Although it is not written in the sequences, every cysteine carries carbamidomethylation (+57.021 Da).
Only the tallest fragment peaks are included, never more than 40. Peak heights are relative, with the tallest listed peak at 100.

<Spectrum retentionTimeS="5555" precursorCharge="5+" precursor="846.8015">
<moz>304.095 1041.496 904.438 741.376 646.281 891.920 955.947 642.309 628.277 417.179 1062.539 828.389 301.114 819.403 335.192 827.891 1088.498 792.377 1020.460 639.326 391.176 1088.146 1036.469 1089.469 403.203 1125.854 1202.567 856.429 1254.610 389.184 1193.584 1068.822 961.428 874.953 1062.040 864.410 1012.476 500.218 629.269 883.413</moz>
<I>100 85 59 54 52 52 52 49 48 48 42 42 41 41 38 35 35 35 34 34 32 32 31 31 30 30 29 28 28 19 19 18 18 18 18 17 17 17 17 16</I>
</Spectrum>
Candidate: DMGLTQPILGPDGFNDEKYVEGAGAANTNNVHYVSGYSTK (strong, 90%)
Modifications: none
Molecular formula: C184H277N49O64S
Precursor mass error: +1.5 ppm
Source protein: ABC transporter substrate-binding protein (IGS65_000420, A0AAX1K2I9)
Position in protein: 254-293
Peak labels: {"b3": 304.095, "y3": 335.192, "a4": 389.184, "internal MGLT": 403.203, "b4": 417.179, "b5-H2O": 500.218, "b6-H2O": 628.277, "y6": 642.309, "b6": 646.281, "y7": 741.376, "y14^2+": 792.377, "y15^2+": 827.891, "y15^2+ 13C": 828.389, "b8": 856.429, "y17-NH3^2+": 883.413, "y17^2+": 891.920, "y8": 904.438, "y19^2+": 955.947, "y20^2+": 1020.460, "y29^3+": 1036.469, "y9": 1041.496, "y30^3+": 1068.822, "y11": 1254.610}

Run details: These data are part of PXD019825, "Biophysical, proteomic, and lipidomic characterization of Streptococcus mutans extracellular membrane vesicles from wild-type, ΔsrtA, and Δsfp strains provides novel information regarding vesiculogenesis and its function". The sample was taken from Streptococcus mutans serotype C. Sample details: material: cytoplasmic membrane; medium: Terleckyj defined medium; genotype: srtA deletion. Cleavage enzyme: trypsin. Instrument = Q Exactive HF.